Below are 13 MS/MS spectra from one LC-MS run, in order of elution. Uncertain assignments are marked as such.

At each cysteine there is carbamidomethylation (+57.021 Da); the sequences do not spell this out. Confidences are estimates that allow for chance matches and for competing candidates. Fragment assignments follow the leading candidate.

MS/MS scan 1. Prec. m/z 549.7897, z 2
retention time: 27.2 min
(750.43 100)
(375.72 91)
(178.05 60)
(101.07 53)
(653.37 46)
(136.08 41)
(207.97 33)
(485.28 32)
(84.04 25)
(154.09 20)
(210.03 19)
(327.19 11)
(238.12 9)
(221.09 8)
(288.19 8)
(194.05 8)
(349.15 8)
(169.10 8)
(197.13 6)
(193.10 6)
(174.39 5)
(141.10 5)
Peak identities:
| m/z | ion |
|---|---|
| 485.28 | y4 |
| 653.37 | y6 +PA |
| 327.19 | y6 2+ |
| 750.43 | y7 +P |
| 375.72 | y7 2+ |
| 221.09 | b2 +YG |
| 349.15 | b3 +Q |
| 193.10 | a2 |
| 141.10 | internal PA-CO |
| 169.10 | internal PA |
| 197.13 | internal PV |
| 84.04 | imm. Q-NH3 |
| 101.07 | imm. Q |
| 136.08 | imm. Y |
Peptide: YGQPPAPVNR - 90%
Calculated mass: 1097.5618 Da
Bonds covered: 4 of 9
Residues whose order the peaks leave open: Y1-G2, P5-A6, P7-R10

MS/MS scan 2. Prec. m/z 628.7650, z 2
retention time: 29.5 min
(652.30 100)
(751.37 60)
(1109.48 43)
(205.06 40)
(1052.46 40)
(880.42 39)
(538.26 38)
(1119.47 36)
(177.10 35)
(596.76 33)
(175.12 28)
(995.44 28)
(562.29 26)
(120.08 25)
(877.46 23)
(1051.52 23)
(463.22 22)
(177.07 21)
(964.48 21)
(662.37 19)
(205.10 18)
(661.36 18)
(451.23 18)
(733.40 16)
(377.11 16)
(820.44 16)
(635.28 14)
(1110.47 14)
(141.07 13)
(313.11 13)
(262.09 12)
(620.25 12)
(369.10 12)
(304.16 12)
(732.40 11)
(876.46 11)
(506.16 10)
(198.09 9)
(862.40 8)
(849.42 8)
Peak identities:
| m/z | ion |
|---|---|
| 175.12 | y1 +R |
| 304.16 | y2 +E |
| 451.23 | y3 +F |
| 538.26 | y4 +S |
| 652.30 | y5 +N |
| 751.37 | y6 +V |
| 880.42 | y7 +E |
| 995.44 | y8 +D |
| 1052.46 | y9 +G |
| 1109.48 | y10 +G |
| 205.06 | b2 +M(ox)G |
| 262.09 | b3 +G |
| 377.11 | b4 +D |
| 506.16 | b5 +E |
| 635.28 | y5-NH3 |
| 862.40 | y7-H2O |
| 141.07 | b2-CH4SO |
| 198.09 | b3-CH4SO |
| 313.11 | b4-CH4SO |
| 177.07 | a2 |
| 596.76 | p-CH4SO 2+ |
| 620.25 | p-NH3 2+ |
| 120.08 | imm. F |
Peptide: M(ox)GGDEVNSFER - 99%
Calculated mass: 1255.5139 Da
Bonds covered: 10 of 10
Residues whose order the peaks leave open: none

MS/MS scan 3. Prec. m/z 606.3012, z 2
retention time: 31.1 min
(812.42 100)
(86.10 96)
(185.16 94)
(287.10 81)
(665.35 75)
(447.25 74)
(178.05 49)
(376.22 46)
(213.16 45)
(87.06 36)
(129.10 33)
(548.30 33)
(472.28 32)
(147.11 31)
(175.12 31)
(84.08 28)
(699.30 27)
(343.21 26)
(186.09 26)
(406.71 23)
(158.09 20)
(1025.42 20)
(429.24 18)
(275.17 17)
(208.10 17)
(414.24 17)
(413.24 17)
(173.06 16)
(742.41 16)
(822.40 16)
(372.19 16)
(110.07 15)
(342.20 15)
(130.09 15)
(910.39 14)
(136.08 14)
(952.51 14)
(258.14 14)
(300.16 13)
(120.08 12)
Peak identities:
| m/z | ion |
|---|---|
| 175.12 | y1 +R |
| 343.21 | y3 +PA |
| 414.24 | y4 +A |
| 665.35 | y7 +GGH |
| 812.42 | y8 +F |
| 406.71 | y8 2+ |
| 173.06 | b2 +DG |
| 287.10 | b3 +N |
| 158.09 | y1-NH3 |
| 86.10 | imm. L/I |
| 87.06 | imm. N |
| 110.07 | imm. H |
| 120.08 | imm. F |
Peptide: DGNIFGGHAPAR - 99%
Calculated mass: 1210.5843 Da
Bonds covered: 7 of 11
Residues whose order the peaks leave open: D1-G2, G6-H8, P10-A11

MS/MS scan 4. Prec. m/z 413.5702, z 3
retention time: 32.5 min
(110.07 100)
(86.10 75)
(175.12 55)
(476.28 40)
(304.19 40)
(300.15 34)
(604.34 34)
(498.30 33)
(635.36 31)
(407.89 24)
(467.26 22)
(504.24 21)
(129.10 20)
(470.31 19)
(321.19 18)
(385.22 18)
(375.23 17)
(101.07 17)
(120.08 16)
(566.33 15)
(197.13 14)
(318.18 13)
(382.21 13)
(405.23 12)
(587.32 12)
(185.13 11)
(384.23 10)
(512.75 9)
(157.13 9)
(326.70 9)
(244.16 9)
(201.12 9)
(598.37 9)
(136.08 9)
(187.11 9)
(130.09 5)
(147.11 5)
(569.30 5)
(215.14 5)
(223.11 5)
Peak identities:
| m/z | ion |
|---|---|
| 175.12 | y1 +R |
| 375.23 | y3 +SI |
| 476.28 | y4 +T |
| 604.34 | y5 +Q |
| 385.22 | b3 +VRE |
| 498.30 | b4 +I |
| 635.36 | b5 +H |
| 318.18 | b5 2+ |
| 382.21 | b6 2+ +Q |
| 587.32 | y5-NH3 |
| 470.31 | a4 |
| 407.89 | p-NH3 3+ |
| 201.12 | internal SI |
| 86.10 | imm. L/I |
| 101.07 | imm. Q |
| 110.07 | imm. H |
Peptide: VREIHQTSIR - 99%
Calculated mass: 1237.6891 Da
Bonds covered: 6 of 9
Residues whose order the peaks leave open: V1-E3, S8-I9

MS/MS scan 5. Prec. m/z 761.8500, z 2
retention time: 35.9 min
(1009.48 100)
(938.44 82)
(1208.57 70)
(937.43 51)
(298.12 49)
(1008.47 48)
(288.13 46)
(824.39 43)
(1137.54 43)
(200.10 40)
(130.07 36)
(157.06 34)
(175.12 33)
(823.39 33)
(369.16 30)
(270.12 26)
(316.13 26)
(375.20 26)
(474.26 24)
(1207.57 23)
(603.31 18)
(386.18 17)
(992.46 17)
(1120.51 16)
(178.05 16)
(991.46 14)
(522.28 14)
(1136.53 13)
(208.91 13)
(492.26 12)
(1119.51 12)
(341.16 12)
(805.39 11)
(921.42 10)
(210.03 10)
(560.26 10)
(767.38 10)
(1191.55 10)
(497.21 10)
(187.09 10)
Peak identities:
| m/z | ion |
|---|---|
| 175.12 | y1 +R |
| 375.20 | y3 +AE |
| 474.26 | y4 +V |
| 603.31 | y5 +E |
| 823.39 | y7 +GY |
| 937.43 | y8 +N |
| 1008.47 | y9 +A |
| 1136.53 | y10 +Q |
| 1207.57 | y11 +A |
| 316.13 | b2 +EW |
| 805.39 | y7-H2O |
| 991.46 | y9-NH3 |
| 1119.51 | y10-NH3 |
| 560.26 | y10-NH3 2+ |
| 298.12 | b2-H2O |
| 369.16 | b3-H2O |
| 497.21 | b4-H2O |
| 288.13 | a2 |
| 200.10 | internal AQ |
| 386.18 | internal WAQ |
| 992.46 | y9-NH3 isotope |
| 1120.51 | y10-NH3 isotope |
Peptide: EWAQANGYEVAER - 99%
Calculated mass: 1521.6848 Da
Bonds covered: 9 of 12
Residues whose order the peaks leave open: E1-W2, G7-Y8, A11-E12

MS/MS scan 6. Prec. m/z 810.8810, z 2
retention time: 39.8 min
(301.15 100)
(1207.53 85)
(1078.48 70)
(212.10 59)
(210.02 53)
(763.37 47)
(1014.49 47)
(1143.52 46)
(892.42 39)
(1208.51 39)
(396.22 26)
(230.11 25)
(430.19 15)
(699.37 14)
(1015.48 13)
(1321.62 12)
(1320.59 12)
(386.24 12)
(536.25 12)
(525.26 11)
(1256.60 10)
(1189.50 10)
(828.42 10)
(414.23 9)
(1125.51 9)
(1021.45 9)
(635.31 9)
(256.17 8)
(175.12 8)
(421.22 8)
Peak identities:
| m/z | ion |
|---|---|
| 175.12 | y1 +R |
| 421.22 | y3 +M(ox)V |
| 536.25 | y4 +D |
| 635.31 | y5 +V |
| 763.37 | y7 +GA |
| 892.42 | y8 +E |
| 1021.45 | y9 +E |
| 1078.48 | y10 +G |
| 1207.53 | y11 +E |
| 1320.59 | y12 +I |
| 230.11 | b3 +GTA |
| 301.15 | b4 +A |
| 414.23 | b5 +I |
| 699.37 | y7-CH4SO |
| 828.42 | y8-CH4SO |
| 1189.50 | y11-H2O |
| 1256.60 | y12-CH4SO |
| 212.10 | b3-H2O |
| 396.22 | b5-H2O |
| 525.26 | b6-H2O |
| 386.24 | a5 |
| 256.17 | internal AAI |
Peptide: GTAAIEGEEGAVDM(ox)VR - 99%
Calculated mass: 1619.7461 Da
Bonds covered: 11 of 15
Residues whose order the peaks leave open: G1-A3, G10-A11, M14-V15

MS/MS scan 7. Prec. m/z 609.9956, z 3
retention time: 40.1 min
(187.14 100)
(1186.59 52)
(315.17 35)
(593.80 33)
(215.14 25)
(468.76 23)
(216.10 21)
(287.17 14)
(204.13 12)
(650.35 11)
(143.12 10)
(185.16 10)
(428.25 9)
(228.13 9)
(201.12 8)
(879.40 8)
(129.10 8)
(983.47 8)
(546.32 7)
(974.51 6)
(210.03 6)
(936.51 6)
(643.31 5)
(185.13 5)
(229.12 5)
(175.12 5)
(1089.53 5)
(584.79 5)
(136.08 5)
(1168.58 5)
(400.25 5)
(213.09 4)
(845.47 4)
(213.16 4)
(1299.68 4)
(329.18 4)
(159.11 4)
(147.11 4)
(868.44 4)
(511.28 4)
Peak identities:
| m/z | ion |
|---|---|
| 147.11 | y1 +K |
| 204.13 | y2 +G |
| 546.32 | y5 +KVD |
| 845.47 | y8 +GEI |
| 974.51 | y9 +E |
| 1089.53 | y10 +D |
| 1186.59 | y11 +P |
| 593.80 | y11 2+ |
| 1299.68 | y12 +I |
| 650.35 | y12 2+ |
| 215.14 | b2 +TL |
| 129.10 | y1-H2O |
| 1168.58 | y11-H2O |
| 584.79 | y11-H2O 2+ |
| 511.28 | b6-H2O |
| 187.14 | a2 |
| 185.16 | internal VI-CO |
| 201.12 | internal LS |
| 213.09 | internal PD |
| 213.16 | internal VI |
| 216.10 | internal SGA |
| 228.13 | internal GAV |
| 315.17 | internal SGAV |
| 329.18 | internal LSGA |
| 428.25 | internal GEIK |
Peptide: TLSGAVIPDEGEIKVDGK - 99%
Calculated mass: 1826.9626 Da
Bonds covered: 9 of 17
Residues whose order the peaks leave open: T1-L2, S3-V6, G11-I13, K14-D16

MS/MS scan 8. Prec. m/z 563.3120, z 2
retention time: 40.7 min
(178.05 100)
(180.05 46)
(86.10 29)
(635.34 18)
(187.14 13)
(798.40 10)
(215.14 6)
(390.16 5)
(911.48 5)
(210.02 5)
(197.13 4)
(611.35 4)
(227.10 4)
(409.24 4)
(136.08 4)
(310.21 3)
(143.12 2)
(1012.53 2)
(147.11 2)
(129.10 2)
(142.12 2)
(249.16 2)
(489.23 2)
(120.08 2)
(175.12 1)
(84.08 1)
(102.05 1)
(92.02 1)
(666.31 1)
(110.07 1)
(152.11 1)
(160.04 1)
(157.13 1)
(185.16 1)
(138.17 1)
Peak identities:
| m/z | ion |
|---|---|
| 147.11 | y1 +K |
| 409.24 | y3 +YV |
| 635.34 | y5 +PE |
| 798.40 | y6 +Y |
| 911.48 | y7 +I |
| 1012.53 | y8 +T |
| 215.14 | b2 +LT |
| 129.10 | y1-H2O |
| 197.13 | b2-H2O |
| 310.21 | b3-H2O |
| 187.14 | a2 |
| 390.16 | internal YPE |
| 489.23 | internal PEYV |
| 84.08 | imm. K-NH3 |
| 86.10 | imm. L/I |
| 102.05 | imm. E |
| 136.08 | imm. Y |
Peptide: LTIYPEYVK - 99%
Calculated mass: 1124.6118 Da
Bonds covered: 6 of 8
Residues whose order the peaks leave open: P5-E6, Y7-V8

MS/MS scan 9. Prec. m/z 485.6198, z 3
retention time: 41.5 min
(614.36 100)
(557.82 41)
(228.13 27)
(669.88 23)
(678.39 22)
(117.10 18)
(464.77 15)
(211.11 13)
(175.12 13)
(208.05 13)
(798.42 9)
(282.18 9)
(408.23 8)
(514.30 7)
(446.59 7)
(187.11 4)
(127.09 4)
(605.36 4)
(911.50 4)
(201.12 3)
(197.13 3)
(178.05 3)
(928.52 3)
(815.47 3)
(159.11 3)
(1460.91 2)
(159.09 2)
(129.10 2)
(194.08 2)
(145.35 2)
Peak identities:
| m/z | ion |
|---|---|
| 175.12 | y1 +R |
| 408.23 | y7 2+ |
| 928.52 | y8 +L |
| 464.77 | y8 2+ |
| 514.30 | y9 2+ +V |
| 557.82 | y10 2+ +S |
| 614.36 | y11 2+ +L |
| 678.39 | y12 2+ +Q |
| 228.13 | b2 +VQ |
| 798.42 | y7-NH3 |
| 911.50 | y8-NH3 |
| 605.36 | y11-H2O 2+ |
| 669.88 | y12-NH3 2+ |
| 211.11 | b2-NH3 |
| 159.11 | internal SV-CO |
| 187.11 | internal SV |
| 201.12 | internal LS |
Peptide: VQLSVLGAELNRR - 99%
Calculated mass: 1453.8365 Da
Bonds covered: 7 of 12
Residues whose order the peaks leave open: G7-R12

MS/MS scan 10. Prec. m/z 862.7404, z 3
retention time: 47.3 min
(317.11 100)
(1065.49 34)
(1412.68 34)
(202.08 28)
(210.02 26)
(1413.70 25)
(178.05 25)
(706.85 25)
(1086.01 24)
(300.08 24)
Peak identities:
| m/z | ion |
|---|---|
| 1065.49 | y11 |
| 1412.68 | y14 +PHL |
| 706.85 | y14 2+ |
| 1086.01 | y22 2+ |
| 202.08 | b2 +SN |
| 317.11 | b3 +D |
| 300.08 | b3-NH3 |
Peptide: SNDVADGETLATPHLSGIFGAGGEDR - 60%

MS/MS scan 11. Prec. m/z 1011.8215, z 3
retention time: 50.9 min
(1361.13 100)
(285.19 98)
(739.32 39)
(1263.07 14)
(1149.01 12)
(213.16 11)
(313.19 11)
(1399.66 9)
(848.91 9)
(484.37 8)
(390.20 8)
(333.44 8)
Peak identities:
| m/z | ion |
|---|---|
| 390.20 | y3 +NEK |
| 739.32 | y6 +SFD |
| 1149.01 | y20 2+ |
| 1263.07 | y22 2+ +ID |
| 1361.13 | y24 2+ +PV |
| 313.19 | b4 |
| 285.19 | a4 |
| 213.16 | internal VI |
Peptide: AAGIPVIDYDRPSLGGSAEYYVSFDNEK - 60%

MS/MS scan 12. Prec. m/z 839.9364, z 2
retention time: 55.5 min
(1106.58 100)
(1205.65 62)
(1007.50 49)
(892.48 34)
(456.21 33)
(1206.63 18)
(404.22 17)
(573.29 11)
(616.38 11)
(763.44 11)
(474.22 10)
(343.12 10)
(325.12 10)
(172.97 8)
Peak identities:
| m/z | ion |
|---|---|
| 404.22 | y4 |
| 616.38 | y6 +LV |
| 763.44 | y7 +F |
| 892.48 | y8 +E |
| 1007.50 | y9 +D |
| 1106.58 | y10 +V |
| 1205.65 | y11 +V |
| 474.22 | b5 |
| 573.29 | b6 +V |
| 343.12 | b4-H2O |
| 456.21 | b5-H2O |
Peptide: DGSTLVVDEFLVATGR - 90%
Calculated mass: 1677.8574 Da
Bonds covered: 7 of 15
Residues whose order the peaks leave open: D1-L5, L11-V12, A13-R16

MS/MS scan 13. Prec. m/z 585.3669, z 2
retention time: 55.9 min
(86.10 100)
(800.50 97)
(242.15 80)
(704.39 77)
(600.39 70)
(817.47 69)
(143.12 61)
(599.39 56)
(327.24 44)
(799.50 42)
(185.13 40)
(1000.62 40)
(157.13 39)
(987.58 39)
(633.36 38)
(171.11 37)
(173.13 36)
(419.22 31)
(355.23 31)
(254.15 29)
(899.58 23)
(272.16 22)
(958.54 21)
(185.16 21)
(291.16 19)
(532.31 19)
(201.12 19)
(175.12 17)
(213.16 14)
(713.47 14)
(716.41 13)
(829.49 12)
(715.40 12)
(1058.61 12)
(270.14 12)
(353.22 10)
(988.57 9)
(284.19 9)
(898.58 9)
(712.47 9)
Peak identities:
| m/z | ion |
|---|---|
| 175.12 | y1 +R |
| 599.39 | y5 |
| 712.47 | y6 +I |
| 799.50 | y7 +S |
| 171.11 | b2 +AV |
| 272.16 | b3 +T |
| 254.15 | b3-H2O |
| 353.22 | b4-H2O |
| 143.12 | a2 |
| 86.10 | imm. L/I |
Peptide: AVTVSIPTILR - 99%
Calculated mass: 1168.7180 Da
Bonds covered: 6 of 10
Residues whose order the peaks leave open: A1-V2, P7-L10
Further peaks fit a co-eluting peptide: LAGLLATLGASGK/2 at m/z 586.35, with b2 185.13, b3 242.15, y3 291.16, b4 355.23, y5 419.22, y6 532.31, y7 633.36, y8 704.39, y9 817.47, y11 987.58, y12 1058.61

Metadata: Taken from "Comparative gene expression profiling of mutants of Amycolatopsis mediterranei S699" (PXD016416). organism=Amycolatopsis mediterranei S699. Experimental condition: material: cells. Enzymatic digestion was performed using trypsin. Instrument of acquisition: Q Exactive.